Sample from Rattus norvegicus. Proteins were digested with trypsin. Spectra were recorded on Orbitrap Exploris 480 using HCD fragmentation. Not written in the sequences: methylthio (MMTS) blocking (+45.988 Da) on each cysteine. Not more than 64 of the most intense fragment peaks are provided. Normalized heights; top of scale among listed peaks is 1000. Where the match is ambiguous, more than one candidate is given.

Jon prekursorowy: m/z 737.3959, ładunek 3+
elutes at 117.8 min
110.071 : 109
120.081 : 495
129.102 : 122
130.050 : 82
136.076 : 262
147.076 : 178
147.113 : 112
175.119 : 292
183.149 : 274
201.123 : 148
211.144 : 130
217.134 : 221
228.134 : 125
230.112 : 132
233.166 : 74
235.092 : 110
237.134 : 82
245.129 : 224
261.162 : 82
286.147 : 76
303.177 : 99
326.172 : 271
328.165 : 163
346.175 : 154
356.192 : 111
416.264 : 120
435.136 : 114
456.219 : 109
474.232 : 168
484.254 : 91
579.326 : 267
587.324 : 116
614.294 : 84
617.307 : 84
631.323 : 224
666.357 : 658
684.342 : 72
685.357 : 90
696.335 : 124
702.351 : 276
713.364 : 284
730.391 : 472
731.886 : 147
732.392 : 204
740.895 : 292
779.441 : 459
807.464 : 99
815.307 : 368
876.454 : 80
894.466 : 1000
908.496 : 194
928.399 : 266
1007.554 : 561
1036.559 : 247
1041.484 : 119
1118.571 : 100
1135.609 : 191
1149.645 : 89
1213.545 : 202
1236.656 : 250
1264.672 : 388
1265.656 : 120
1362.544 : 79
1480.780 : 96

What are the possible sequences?
LNQQFVPFTQLDLSYLQR
Reliability: high, 99%

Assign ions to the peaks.
894.466 [y7]; 666.357 [y5]; 1007.554 [y8]; 120.081 [F immonium]; 730.391 [b6]; 779.441 [y6]; 175.119 [y1]; 740.895 [y12(2+)]; 713.364 [b6-17]; 702.351 [internal PFTQLD]; 579.326 [y4]; 136.076 [Y immonium]; 1236.656 [y10]; 245.129 [internal PF]; 631.323 [b5]; 217.134 [internal PF-28]; 732.392 [y12-18(2+) M+1]; 1135.609 [y9]; 474.232 [internal PFTQ]; 328.165 [internal PFT-18]; 346.175 [internal PFT]; 201.123 [internal LS]; 731.886 [y12-18(2+)]; 230.112 [internal TQ]; 228.134 [b2]; 416.264 [y3]; 356.192 [b3]; 1118.571 [y9-17]; 303.177 [y2]; 1480.780 [y12]; 484.254 [b4]; 614.294 [b5-17]; 876.454 [y7-18]; 286.147 [y2-17]

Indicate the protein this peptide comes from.
Alpha-1,3-mannosyl-glycoprotein 2-beta-N-acetylglucosaminyltransferase (Mgat1, Q09325), residues 336 to 353.